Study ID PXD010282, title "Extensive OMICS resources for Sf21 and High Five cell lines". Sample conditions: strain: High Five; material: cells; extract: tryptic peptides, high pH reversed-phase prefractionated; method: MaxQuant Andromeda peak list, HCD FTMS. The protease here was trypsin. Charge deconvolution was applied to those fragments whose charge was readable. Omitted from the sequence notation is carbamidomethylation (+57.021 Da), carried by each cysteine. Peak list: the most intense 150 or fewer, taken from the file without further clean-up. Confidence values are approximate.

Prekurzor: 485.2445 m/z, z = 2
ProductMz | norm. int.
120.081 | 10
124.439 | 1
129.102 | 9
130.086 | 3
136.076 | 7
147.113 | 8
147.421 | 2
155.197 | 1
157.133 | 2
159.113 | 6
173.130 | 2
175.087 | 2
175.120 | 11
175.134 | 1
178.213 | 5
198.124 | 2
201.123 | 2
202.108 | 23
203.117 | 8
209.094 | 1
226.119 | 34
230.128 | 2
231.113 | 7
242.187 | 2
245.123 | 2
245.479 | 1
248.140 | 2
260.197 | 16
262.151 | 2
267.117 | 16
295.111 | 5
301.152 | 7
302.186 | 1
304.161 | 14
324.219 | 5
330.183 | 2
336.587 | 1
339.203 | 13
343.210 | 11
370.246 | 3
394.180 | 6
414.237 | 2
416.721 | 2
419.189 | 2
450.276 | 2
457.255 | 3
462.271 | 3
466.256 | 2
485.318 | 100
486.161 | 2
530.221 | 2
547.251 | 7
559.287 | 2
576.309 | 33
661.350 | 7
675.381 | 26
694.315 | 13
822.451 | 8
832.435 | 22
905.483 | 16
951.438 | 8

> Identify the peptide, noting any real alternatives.
1) M(ox)FVNSLSR, 0.99

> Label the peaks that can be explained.
175.12: y1
262.15: y2
462.27: y4
576.31: y5
675.38: y6
822.45: y7
295.11: b2
394.18: b3
245.12: y2-17
559.29: y5-17
231.11: b2-64
330.18: b3-64
267.12: a2
301.15: int VNS
414.24: int VNSL
120.08: immonium F

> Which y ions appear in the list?
y1, y2, y4, y5, y6 and y7.

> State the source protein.
SFRICE_024302 (SFRICE_024302, A0A2H1WP45, Spodoptera frugiperda), residues 278 to 285 (shared; other genes: 2).

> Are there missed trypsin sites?
Zero missed sites.